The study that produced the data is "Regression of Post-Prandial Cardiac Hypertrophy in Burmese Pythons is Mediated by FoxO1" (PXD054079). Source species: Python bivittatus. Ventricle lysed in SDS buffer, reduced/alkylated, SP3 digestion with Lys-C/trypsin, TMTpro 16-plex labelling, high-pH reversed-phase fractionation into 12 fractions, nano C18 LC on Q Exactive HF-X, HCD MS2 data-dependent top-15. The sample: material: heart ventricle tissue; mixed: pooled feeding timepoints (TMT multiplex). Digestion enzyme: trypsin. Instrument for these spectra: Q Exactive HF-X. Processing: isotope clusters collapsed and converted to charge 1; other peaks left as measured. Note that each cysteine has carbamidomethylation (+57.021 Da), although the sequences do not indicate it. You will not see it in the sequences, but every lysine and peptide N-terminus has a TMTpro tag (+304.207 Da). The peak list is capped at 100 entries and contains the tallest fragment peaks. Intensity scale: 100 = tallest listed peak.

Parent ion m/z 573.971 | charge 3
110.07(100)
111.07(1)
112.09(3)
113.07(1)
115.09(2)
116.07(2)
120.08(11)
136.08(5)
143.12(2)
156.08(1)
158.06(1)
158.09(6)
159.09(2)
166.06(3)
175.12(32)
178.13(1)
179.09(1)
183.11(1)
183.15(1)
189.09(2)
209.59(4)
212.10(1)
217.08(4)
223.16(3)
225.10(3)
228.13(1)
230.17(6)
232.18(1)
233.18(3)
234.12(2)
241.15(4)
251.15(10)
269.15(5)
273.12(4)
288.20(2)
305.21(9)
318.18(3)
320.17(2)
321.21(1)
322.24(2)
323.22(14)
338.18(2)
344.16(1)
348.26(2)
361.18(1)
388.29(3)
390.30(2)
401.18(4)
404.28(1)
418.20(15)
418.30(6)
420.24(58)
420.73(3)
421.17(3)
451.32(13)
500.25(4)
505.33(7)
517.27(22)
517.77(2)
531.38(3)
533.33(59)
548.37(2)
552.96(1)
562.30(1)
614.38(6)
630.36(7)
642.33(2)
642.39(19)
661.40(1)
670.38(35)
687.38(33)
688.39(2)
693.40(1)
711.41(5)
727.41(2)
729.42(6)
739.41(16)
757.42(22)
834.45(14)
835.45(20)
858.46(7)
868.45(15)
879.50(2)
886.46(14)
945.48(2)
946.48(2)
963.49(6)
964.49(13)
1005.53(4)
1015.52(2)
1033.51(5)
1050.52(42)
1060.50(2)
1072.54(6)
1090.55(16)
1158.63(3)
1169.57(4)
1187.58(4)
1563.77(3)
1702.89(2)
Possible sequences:
1. DLHSEFGIVGADR: 0.99
Molecular formula: C69[13C]7H119N19[15N]2O24
Monoisotopic mass: 1718.8912 Da
From protein: 182 kDa tankyrase-1-binding protein isoform X1 (TNKS1BP1, A0A9F3QSL6)
Protein's organism: Python bivittatus
Observed mass: 1718.891 Da
Order not shown by the fragments: A11-D12
Identified fragments:
110.07  immonium H
112.09  immonium R-NH3
120.08  immonium F
158.09  y1-NH3
175.12  y1
189.09  SE-CO internal
217.08  SE internal
223.16  LH-CO internal
225.10  HS internal
228.13  VGA internal
251.15  LH internal
273.12  y2-NH3
305.21  whole tag
318.18  FGI internal
320.17  LHS-H2O internal
338.18  LHS internal
344.16  y3-NH3
361.18  y3
401.18  y4-NH3
418.20  y4
420.24  b1
421.17  SEFG internal
500.25  y5-NH3
505.33  a2
517.27  y5
533.33  b2
630.36  y6
642.39  a3
670.38  b3
687.38  y7
729.42  a4
739.41  b4-H2O
757.42  b4
834.45  y8
858.46  a5
868.45  b5-H2O
886.46  b5
945.48  y9-H2O
963.49  y9
1015.52  b6-H2O
1050.52  y10
1072.54  b7-H2O
1090.55  b7
1169.57  y11-H2O
1187.58  y11